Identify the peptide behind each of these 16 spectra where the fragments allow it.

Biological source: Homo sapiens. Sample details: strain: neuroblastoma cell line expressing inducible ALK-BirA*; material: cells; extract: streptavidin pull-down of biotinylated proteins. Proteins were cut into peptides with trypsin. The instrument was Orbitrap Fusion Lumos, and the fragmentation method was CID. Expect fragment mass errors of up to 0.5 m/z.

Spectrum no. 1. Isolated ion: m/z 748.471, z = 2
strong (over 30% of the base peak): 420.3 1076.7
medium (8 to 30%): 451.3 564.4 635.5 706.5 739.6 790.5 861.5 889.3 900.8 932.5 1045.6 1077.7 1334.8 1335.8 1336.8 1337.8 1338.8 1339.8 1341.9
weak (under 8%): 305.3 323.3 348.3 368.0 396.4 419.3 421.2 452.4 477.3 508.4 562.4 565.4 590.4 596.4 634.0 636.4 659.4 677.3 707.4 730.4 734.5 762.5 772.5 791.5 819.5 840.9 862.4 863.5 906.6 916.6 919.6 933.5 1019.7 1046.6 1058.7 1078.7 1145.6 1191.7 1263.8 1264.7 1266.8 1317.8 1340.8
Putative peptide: [TMTpro]-N[Deamidated]GLSLAALK[TMTpro] [very strong, 99%]
Matched intensity: 67%
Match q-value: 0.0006
Order taken from the database: none
Fragment annotation: 451.3 [y1], 564.4 [y2], 635.5 [y3], 706.5 [y4], 819.5 [y5], 906.6 [y6], 1019.7 [y7], 1076.7 [y8], 420.3 [b1], 590.4 [b3], 677.3 [b4], 790.5 [b5], 861.5 [b6], 932.5 [b7], 1045.6 [b8], 1058.7 [y8-H2O], 772.5 [b5-H2O], 739.6 [p-H2O²⁺], 421.2 [b1 13C], 452.4 [y1 13C], 565.4 [y2 13C], 636.4 [y3 13C], 707.4 [y4 13C], 791.5 [b5 13C], 862.4 [b6 13C], 933.5 [b7 13C], 1046.6 [b8 13C], 1077.7 [y8 13C]

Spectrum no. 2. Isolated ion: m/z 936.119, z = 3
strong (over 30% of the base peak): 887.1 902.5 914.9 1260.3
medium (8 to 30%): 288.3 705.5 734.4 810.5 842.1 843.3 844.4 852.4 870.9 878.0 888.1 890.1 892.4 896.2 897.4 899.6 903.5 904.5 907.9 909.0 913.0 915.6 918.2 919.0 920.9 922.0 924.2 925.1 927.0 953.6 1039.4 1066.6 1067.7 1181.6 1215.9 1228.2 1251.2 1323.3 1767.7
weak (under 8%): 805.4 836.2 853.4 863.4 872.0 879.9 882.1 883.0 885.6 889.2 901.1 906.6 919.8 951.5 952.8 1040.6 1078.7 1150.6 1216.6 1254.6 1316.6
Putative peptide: unknown

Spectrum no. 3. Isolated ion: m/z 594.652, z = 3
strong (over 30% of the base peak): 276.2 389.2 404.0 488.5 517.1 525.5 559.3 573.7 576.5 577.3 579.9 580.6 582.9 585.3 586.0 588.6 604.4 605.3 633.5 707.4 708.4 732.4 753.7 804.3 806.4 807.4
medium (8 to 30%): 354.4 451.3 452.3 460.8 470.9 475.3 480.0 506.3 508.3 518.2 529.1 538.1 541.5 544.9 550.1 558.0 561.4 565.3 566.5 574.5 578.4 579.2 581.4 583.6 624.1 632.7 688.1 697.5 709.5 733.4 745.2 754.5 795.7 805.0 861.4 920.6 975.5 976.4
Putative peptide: [TMTpro]-DSSLVNEQSQITR via the M+1 peak [very strong, 99%]
Matched intensity: 42%
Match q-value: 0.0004
Order taken from the database: D1-L4, S9-Q10
Fragment annotation: 276.2 [y2], 389.2 [y3], 604.4 [y5], 732.4 [y6], 861.4 [y7], 975.5 [y8], 488.5 [y8²⁺], 538.1 [y9²⁺], 707.4 [b4], 806.4 [b5], 920.6 [b6], 460.8 [b6²⁺], 525.5 [b7²⁺], 753.7 [b11²⁺], 804.3 [b12²⁺], 588.6 [p-H2O³⁺], 708.4 [b4 13C], 733.4 [y6 13C], 807.4 [b5 13C], 976.4 [y8 13C]

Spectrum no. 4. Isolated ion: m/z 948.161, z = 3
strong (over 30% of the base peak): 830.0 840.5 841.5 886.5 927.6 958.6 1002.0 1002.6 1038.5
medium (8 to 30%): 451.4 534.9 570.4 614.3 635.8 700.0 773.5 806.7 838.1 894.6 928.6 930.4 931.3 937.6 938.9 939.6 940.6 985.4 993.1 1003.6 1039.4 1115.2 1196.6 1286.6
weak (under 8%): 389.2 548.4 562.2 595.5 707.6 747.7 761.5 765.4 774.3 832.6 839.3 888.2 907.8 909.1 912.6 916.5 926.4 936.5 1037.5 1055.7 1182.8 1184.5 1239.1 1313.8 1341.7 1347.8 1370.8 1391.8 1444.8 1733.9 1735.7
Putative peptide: K[TMTpro]HQELQAMQM[Oxidation]ELQSPEYK[TMTpro] [strong, 90%]; else K[TMTpro]HQELQAM[Oxidation]QMELQSPEYK[TMTpro] [very weak, 5%]
Matched intensity: 63%
Order taken from the database: K1-H2, Q3-Q6, A7-M8, P15-E16
Fragment annotation (first sequence): 451.4 [y1], 614.3 [y2], 840.5 [y4], 927.6 [y5], 1055.7 [y6], 1444.8 [y9], 888.2 [y12²⁺], 570.4 [b2], 534.9 [b6²⁺], 635.8 [b8²⁺], 700.0 [b9²⁺], 773.5 [b10²⁺], 838.1 [b11²⁺], 894.6 [b12²⁺], 958.6 [b13²⁺], 1002.0 [b14²⁺], 1115.2 [b16²⁺], 1037.5 [y6-H2O], 1038.5 [y6-NH3], 993.1 [b14-H2O²⁺], 912.6 [a5], 1196.6 [b17²⁺ or y17-H2O²⁺], 841.5 [y4 13C], 928.6 [y5 13C], 1039.4 [y6-NH3 13C]

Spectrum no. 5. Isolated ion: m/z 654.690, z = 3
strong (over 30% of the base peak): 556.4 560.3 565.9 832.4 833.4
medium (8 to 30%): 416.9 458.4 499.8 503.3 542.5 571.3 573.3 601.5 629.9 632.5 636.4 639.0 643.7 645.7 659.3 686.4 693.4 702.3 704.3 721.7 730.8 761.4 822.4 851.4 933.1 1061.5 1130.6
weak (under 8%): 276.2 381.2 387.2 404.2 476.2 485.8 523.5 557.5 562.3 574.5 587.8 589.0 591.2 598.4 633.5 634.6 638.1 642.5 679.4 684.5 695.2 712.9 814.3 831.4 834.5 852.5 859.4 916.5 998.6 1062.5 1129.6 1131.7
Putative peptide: [TMTpro]-VVEEAPS[Dehydrated]IFLDAETR [strong, 85%]
Matched intensity: 57%
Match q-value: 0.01
Order taken from the database: P6-S7, A12-E13, T14-R15
Fragment annotation: 276.2 [y2], 476.2 [y4], 591.2 [y5], 704.3 [y6], 851.4 [y7], 1130.6 [y10], 565.9 [y10²⁺], 601.5 [y11²⁺], 730.8 [y13²⁺], 404.2 [b1], 503.3 [b2], 632.5 [b3], 761.4 [b4], 832.4 [b5], 998.6 [b7], 499.8 [b7²⁺], 556.4 [b8²⁺], 629.9 [b9²⁺], 387.2 [y3-H2O], 573.3 [y5-H2O], 686.4 [b10²⁺ or y6-H2O], 633.5 [b3 13C], 833.4 [b5 13C], 852.5 [y7 13C], 1131.7 [y10 13C]

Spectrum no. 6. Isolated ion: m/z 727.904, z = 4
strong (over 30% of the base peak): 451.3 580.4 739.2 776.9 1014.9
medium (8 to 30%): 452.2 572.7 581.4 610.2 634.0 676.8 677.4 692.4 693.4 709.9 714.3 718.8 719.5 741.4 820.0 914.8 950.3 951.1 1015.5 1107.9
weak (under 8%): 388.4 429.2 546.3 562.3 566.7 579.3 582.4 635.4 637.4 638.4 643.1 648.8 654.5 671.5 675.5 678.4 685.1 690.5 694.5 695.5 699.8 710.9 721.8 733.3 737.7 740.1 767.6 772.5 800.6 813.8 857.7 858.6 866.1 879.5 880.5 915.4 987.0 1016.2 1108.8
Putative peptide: [TMTpro]-AYVWDNNK[TMTpro]DLAEWLEK[TMTpro] via the M+2 peak [strong, 95%]
Matched intensity: 40%
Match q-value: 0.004
Order taken from the database: A1-V3, W4-K8, D9-L10
Fragment annotation: 451.3 [y1], 580.4 [y2], 693.4 [y3], 879.5 [y4], 654.5 [y8²⁺], 638.4 [b3], 800.6 [b8²⁺], 914.8 [b10²⁺], 950.3 [b11²⁺], 1014.9 [b12²⁺], 1107.9 [b13²⁺], 562.3 [y2-H2O], 675.5 [y3-H2O], 610.2 [a3], 452.2 [y1 13C], 581.4 [y2 13C], 694.5 [y3 13C]

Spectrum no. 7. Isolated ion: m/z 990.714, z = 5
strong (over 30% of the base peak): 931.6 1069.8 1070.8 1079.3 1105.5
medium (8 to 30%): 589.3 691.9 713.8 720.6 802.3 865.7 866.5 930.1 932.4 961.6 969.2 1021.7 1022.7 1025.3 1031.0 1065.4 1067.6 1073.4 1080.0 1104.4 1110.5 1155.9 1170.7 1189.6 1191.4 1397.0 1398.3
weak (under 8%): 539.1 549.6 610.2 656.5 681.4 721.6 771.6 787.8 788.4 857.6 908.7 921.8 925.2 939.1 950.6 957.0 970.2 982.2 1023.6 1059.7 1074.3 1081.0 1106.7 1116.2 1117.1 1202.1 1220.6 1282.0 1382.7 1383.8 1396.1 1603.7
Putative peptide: [TMTpro]-HFPC[Methylthio]GNVNYGYQQQGLPLEAATAP[Oxidation]GAGHYEDTILK[TMTpro]SK[TMTpro] [very weak, 35%]
Fragment annotation: 771.6 [y8²⁺], 589.3 [b2], 1105.5 [b7], 1382.7 [b9], 691.9 [b9²⁺], 720.6 [b10²⁺], 802.3 [b11²⁺], 930.1 [b13²⁺], 1022.7 [b15²⁺], 1079.3 [b16²⁺], 1106.7 [b7 13C], 1383.8 [b9 13C]

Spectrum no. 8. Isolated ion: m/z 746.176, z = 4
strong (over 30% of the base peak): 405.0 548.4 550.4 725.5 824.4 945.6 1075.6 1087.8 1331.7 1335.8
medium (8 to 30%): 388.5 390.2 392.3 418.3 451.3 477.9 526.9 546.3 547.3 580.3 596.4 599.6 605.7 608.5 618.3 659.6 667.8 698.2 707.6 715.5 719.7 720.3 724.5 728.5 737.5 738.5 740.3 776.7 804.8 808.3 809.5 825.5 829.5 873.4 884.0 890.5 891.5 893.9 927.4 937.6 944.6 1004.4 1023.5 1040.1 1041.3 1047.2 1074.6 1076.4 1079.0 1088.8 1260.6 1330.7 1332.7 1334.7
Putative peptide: K[TMTpro]LETNPDIK[TMTpro]PSNVEPMEK[TMTpro] [strong, 90%]; else [TMTpro]-KLETNPDIK[TMTpro]PSNVEPMEK[TMTpro] [very weak, 5%]
Matched intensity: 41%
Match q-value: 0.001
Order taken from the database: K1-L2, E3-N5, P6-I8, P10-V13, P15-M16
Fragment annotation (first sequence): 451.3 [y1], 580.3 [y2], 808.3 [y4], 405.0 [y4²⁺], 937.6 [y5], 1334.7 [y9], 667.8 [y9²⁺], 884.0 [y10²⁺], 546.3 [b2], 890.5 [b5], 608.5 [b8²⁺], 824.4 [b9²⁺], 550.4 [b9³⁺], 1023.5 [b13²⁺], 1087.8 [b14²⁺], 725.5 [b14³⁺], 873.4 [b5-NH3 or b10²⁺], 1335.8 [y9 13C]

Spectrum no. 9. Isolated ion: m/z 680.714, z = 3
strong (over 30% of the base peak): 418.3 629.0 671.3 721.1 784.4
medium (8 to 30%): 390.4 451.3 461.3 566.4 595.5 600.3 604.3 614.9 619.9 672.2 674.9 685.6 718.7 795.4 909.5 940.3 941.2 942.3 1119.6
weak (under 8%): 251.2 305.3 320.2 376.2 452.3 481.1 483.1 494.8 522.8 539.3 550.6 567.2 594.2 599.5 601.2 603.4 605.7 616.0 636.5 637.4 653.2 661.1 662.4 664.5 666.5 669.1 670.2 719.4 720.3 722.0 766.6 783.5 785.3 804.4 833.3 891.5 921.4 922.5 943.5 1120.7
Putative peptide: [TMTpro]-ALN[Deamidated]GFTPLHIAC[Methylthio]K[TMTpro] [strong, 95%]
Matched intensity: 61%
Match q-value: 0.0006
Order taken from the database: L2-N3, G4-T6, P7-L8
Fragment annotation: 451.3 [y1], 600.3 [y2], 671.3 [y3], 784.4 [y4], 566.4 [y7²⁺], 718.7 [y10²⁺], 376.2 [b1], 604.3 [b3], 909.5 [b6], 1119.6 [b8], 629.0 [b9²⁺], 685.6 [b10²⁺], 721.1 [b11²⁺], 795.4 [b12²⁺], 891.5 [b6-H2O], 494.8 [b7-H2O²⁺], 619.9 [b9-H2O²⁺], 461.3 [a2 or y5²⁺], 674.9 [p-H2O³⁺], 452.3 [y1 13C], 601.2 [y2 13C], 672.2 [y3 13C], 785.3 [y4 13C], 1120.7 [b8 13C]

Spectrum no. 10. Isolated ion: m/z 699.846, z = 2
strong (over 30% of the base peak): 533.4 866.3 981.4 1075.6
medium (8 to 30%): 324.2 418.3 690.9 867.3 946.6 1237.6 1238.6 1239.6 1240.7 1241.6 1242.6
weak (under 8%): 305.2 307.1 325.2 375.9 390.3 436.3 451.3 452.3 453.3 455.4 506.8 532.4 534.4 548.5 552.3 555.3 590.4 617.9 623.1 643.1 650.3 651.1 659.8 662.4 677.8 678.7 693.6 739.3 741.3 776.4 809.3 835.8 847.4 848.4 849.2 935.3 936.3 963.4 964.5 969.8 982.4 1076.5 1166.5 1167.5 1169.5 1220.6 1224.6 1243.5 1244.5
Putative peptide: [TMTpro]-IN[Deamidated]GWAVEC[Methylthio]R [very strong, 99%]
Matched intensity: 70%
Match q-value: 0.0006
Order taken from the database: none
Fragment annotation: 324.2 [y2], 453.3 [y3], 809.3 [y6], 866.3 [y7], 981.4 [y8], 418.3 [b1], 533.4 [b2], 590.4 [b3], 776.4 [b4], 847.4 [b5], 946.6 [b6], 1075.6 [b7], 1224.6 [b8], 307.1 [y2-NH3], 963.4 [y8-H2O], 390.3 [a1], 690.9 [p-H2O²⁺], 534.4 [b2 13C], 867.3 [y7 13C], 982.4 [y8 13C], 1076.5 [b7 13C]

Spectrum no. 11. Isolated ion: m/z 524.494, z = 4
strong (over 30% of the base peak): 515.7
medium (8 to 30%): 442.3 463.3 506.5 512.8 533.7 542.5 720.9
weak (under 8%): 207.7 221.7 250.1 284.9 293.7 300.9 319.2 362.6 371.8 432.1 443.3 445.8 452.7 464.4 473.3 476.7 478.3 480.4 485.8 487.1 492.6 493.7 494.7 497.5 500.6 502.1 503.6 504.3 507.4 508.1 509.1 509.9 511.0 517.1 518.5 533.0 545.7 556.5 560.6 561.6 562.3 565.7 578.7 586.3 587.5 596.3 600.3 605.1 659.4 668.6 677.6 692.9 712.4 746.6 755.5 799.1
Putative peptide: [TMTpro]-HGSS[Dehydrated]SGSSSSYGQHGSGSR [weak, 40%]; else [TMTpro]-HGSSS[Dehydrated]GSSSSYGQHGSGSR [very weak, 20%]; else [TMTpro]-HGSSSGSS[Dehydrated]SSYGQHGSGSR [very weak, 15%]
Fragment annotation (first sequence): 319.2 [y3], 463.3 [y5], 600.3 [y6], 720.9 [y15²⁺], 442.3 [b1], 586.3 [b3], 443.3 [b1 13C]

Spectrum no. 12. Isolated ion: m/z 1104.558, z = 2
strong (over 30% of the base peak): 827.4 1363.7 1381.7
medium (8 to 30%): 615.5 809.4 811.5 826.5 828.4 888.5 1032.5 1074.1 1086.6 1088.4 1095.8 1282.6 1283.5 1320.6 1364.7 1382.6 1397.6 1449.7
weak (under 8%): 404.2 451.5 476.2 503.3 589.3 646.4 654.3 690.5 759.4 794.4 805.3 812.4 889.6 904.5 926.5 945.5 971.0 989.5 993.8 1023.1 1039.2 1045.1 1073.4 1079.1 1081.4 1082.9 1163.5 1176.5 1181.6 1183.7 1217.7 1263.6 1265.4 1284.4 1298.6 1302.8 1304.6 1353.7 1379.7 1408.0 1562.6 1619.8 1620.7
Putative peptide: [TMTpro]-GNLGLEGSC[Methylthio]TVPP[Oxidation]NVATGR [very weak, 35%]; else [TMTpro]-GNLGLEGSC[Methylthio]TVP[Oxidation]PNVATGR [very weak, 35%]
Fragment annotation (first sequence): 404.2 [y4], 503.3 [y5], 827.4 [y8], 926.5 [y9], 1176.5 [y11], 1263.6 [y12], 1320.6 [y13], 1449.7 [y14], 1619.8 [y16], 476.2 [b2], 589.3 [b3], 646.4 [b4], 759.4 [b5], 888.5 [b6], 945.5 [b7], 1032.5 [b8], 1181.6 [b9], 1282.6 [b10], 1381.7 [b11], 809.4 [y8-H2O], 1163.5 [b9-H2O], 1363.7 [b11-H2O], 1353.7 [a11], 1095.8 [p-H2O²⁺], 828.4 [y8 13C], 889.6 [b6 13C], 1382.6 [b11 13C], 1620.7 [y16 13C]

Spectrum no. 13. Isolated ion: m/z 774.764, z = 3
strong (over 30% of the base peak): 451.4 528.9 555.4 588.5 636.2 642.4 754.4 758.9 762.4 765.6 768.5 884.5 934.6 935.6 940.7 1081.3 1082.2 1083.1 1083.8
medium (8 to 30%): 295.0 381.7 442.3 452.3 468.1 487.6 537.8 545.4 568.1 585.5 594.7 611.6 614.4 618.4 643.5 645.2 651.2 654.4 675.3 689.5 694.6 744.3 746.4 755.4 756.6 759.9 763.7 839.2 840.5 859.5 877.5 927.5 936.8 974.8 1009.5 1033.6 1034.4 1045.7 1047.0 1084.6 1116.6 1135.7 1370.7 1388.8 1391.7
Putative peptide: [TMTpro]-HLSPYATLTVGDSSHK[TMTpro] via the M+1 peak [very strong, 99%]
Matched intensity: 46%
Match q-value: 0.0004
Order taken from the database: P4-A6
Fragment annotation: 451.4 [y1], 588.5 [y2], 295.0 [y2²⁺], 762.4 [y4], 381.7 [y4²⁺], 877.5 [y5], 934.6 [y6], 1033.6 [y7], 568.1 [y8²⁺], 840.5 [y13²⁺], 940.7 [y15²⁺], 442.3 [b1], 555.4 [b2], 642.4 [b3], 487.6 [b6²⁺], 537.8 [b7²⁺], 594.7 [b8²⁺], 645.2 [b9²⁺], 694.6 [b10²⁺], 859.5 [y5-H2O], 585.5 [b8-H2O²⁺], 614.4 [a3], 675.3 [y3 or y10²⁺], 768.5 [p-H2O³⁺], 452.3 [y1 13C], 643.5 [b3 13C], 935.6 [y6 13C]

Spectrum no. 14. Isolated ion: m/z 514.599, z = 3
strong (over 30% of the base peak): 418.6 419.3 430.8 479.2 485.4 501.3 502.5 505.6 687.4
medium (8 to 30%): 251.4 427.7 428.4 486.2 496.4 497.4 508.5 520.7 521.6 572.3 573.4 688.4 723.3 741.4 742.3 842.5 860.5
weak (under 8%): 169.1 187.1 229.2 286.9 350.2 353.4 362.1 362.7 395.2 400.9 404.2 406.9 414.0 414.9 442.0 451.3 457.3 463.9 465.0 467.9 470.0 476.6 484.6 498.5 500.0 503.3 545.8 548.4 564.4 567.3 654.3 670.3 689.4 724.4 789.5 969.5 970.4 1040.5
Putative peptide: [TMTpro]-LC[Methylthio]SSLDAPQTR via the M+1 peak [very strong, 99%]
Matched intensity: 41%
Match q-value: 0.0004
Order taken from the database: L1-C2, Q9-R11
Fragment annotation: 404.2 [y3], 501.3 [y4], 251.4 [y4²⁺], 572.3 [y5], 286.9 [y5²⁺], 687.4 [y6], 400.9 [y7²⁺], 567.3 [b2], 654.3 [b3], 741.4 [b4], 427.7 [b5²⁺], 969.5 [b6], 485.4 [b6²⁺], 1040.5 [b7], 520.7 [b7²⁺], 723.3 [b4-H2O], 508.5 [p-H2O³⁺], 573.4 [y5 13C], 688.4 [y6 13C], 724.4 [b4-H2O 13C], 742.3 [b4 13C]

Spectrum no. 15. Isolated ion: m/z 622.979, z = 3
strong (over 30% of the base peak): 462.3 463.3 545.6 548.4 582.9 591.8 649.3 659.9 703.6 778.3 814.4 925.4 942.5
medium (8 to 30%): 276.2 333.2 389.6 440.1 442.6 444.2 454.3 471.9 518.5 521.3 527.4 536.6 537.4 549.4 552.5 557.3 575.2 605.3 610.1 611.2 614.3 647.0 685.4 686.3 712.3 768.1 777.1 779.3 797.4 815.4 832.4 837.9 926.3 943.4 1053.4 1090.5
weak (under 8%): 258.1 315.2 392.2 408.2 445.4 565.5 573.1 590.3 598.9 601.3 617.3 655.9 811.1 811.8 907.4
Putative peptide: [TMTpro]-SEQEFQE[Dehydrated]QLESAR [moderate, 75%]; else [TMTpro]-SEQEFQEQLE[Dehydrated]SAR [very weak, 10%]
Fragment annotation (first sequence): 333.2 [y3], 462.3 [y4], 575.2 [y5], 814.4 [y7], 408.2 [y7²⁺], 942.5 [y8], 471.9 [y8²⁺], 545.6 [y9²⁺], 610.1 [y10²⁺], 392.2 [b1], 521.3 [b2], 649.3 [b3], 778.3 [b4], 925.4 [b5], 1053.4 [b6], 527.4 [b6²⁺], 582.9 [b7²⁺], 647.0 [b8²⁺], 703.6 [b9²⁺], 768.1 [b10²⁺], 315.2 [y3-H2O], 444.2 [y4-H2O], 557.3 [y5-H2O], 797.4 [y7-NH3], 907.4 [b5-H2O], 518.5 [b6-H2O²⁺], 837.9 [b12-H2O²⁺], 617.3 [p-H2O³⁺], 779.3 [b4 13C], 926.3 [b5 13C]

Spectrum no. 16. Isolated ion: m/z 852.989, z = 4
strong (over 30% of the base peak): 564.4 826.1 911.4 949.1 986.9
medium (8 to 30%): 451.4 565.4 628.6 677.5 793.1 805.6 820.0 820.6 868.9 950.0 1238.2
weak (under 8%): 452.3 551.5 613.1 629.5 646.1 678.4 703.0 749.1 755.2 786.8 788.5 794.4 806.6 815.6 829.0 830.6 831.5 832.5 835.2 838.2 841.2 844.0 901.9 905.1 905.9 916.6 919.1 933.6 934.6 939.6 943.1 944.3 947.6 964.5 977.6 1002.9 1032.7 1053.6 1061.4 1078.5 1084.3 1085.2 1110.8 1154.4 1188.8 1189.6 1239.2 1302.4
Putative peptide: [TMTpro]-IANC[Methylthio]IVHSTDK[TMTpro]GPNSALVQQLIK[TMTpro] via the M+1 peak [very strong, 98%]
Matched intensity: 69%
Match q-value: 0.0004
Order taken from the database: I1-V6, H7-S8, T9-K11, G12-L17
Fragment annotation: 451.4 [y1], 564.4 [y2], 677.5 [y3], 805.6 [y4], 933.6 [y5], 1032.7 [y6], 1110.8 [y15²⁺], 964.5 [b6], 919.1 [b11²⁺], 793.1 [b17³⁺], 1238.2 [b18²⁺], 826.1 [b18³⁺], 868.9 [b19³⁺], 911.4 [b20³⁺], 949.1 [b21³⁺], 916.6 [y5-NH3], 986.9 [b22³⁺ or b13-H2O²⁺], 452.3 [y1 13C], 565.4 [y2 13C], 678.4 [y3 13C], 806.6 [y4 13C]